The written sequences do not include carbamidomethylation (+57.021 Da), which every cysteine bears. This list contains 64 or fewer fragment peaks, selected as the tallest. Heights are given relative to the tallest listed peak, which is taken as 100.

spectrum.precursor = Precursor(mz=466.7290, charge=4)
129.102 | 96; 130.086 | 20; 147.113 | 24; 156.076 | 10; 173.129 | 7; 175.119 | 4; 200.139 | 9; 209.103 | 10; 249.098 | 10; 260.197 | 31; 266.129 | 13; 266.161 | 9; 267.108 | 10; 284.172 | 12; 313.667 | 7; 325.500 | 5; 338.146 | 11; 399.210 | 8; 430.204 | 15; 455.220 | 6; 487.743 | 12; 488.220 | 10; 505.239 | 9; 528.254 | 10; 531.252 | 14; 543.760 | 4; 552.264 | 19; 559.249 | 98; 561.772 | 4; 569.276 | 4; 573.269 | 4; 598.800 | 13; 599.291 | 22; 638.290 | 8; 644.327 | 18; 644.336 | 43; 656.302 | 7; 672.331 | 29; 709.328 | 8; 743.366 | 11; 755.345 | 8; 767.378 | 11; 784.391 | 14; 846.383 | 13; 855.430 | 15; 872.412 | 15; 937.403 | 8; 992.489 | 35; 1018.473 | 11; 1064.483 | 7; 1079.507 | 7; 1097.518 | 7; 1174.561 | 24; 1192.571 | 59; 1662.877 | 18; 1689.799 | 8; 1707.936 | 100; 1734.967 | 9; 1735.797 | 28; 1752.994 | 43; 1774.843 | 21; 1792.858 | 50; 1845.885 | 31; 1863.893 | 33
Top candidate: KWDEISYDENQALPR (fair)
Fragment assignments: y1 (175.119), b3 (430.204), b4 (559.249), y11-H2O^2 (644.327), b5 (672.331), y12-NH3^2 (709.328), y10-H2O (1174.561), y10 (1192.571), b14 (1689.799), y14 (1735.797), precursor (1863.893)

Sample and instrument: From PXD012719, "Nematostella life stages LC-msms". The sample originates from Nematostella vectensis. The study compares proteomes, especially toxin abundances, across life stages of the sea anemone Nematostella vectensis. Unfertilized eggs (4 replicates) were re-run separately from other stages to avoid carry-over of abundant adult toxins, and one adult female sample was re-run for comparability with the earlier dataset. The proteins underwent trypsin digestion. Recorded on Q Exactive. Multiply charged fragments may be listed at their singly charged m/z, since the data were charge-deconvoluted.